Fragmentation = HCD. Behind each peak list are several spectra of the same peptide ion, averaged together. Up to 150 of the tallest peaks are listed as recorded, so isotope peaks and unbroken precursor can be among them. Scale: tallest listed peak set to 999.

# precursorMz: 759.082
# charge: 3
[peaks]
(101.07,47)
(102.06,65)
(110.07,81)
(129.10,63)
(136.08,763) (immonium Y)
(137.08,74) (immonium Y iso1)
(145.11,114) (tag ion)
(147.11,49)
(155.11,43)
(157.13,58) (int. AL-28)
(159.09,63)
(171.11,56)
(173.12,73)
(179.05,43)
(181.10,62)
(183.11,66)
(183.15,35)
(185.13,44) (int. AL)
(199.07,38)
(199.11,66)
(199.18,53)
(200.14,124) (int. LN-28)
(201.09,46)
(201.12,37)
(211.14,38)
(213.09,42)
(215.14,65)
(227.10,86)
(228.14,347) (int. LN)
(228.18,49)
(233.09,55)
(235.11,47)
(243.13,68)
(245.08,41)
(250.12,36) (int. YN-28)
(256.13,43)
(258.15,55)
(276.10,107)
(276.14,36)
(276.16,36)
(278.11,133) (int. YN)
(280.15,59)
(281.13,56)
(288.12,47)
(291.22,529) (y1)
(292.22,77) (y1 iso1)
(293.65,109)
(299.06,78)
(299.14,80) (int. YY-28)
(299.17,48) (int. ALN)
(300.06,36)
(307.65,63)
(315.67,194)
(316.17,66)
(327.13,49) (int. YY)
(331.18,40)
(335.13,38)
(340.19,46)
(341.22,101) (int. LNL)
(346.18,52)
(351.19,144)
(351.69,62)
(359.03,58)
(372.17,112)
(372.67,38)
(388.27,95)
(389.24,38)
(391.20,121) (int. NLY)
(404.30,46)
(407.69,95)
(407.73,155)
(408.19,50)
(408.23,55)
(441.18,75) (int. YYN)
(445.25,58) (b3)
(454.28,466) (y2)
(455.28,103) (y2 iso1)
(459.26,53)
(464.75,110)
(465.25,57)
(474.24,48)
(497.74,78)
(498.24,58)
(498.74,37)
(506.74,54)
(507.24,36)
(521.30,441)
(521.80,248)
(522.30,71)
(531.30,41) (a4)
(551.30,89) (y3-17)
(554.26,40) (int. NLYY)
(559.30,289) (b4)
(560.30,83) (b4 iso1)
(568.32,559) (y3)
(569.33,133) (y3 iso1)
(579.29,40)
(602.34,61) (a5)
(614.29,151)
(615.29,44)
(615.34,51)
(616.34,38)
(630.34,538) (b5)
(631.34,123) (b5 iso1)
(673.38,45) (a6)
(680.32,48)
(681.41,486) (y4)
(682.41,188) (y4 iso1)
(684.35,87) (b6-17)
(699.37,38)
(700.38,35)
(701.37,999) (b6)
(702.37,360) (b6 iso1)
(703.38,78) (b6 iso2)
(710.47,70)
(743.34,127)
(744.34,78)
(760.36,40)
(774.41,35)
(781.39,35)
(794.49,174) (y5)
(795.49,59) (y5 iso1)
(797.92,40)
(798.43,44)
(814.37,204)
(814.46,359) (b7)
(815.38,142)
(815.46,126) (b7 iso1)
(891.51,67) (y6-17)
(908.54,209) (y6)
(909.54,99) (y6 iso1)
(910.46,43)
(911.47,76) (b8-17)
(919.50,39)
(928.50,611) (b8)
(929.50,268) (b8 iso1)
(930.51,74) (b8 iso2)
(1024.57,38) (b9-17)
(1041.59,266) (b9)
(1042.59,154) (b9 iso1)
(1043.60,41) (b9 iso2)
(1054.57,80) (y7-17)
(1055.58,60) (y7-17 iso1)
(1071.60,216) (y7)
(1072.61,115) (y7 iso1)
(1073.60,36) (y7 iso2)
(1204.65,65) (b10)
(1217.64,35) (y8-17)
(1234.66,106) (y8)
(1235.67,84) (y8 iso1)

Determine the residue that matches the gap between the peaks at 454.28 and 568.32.
A residue mass of 114.04, that of asparagine (N), matches the observed gap of 114.04.

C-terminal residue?
Lysine, K.

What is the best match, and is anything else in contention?
1) [+144.1021]-VSNNAALNLYYNLLNYK[+144.1021] (high)

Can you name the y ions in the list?
y1, y2, y3, y4, y5, y6, y7 and y8.

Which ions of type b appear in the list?
b3, b4, b5, b6, b7, b8, b9 and b10.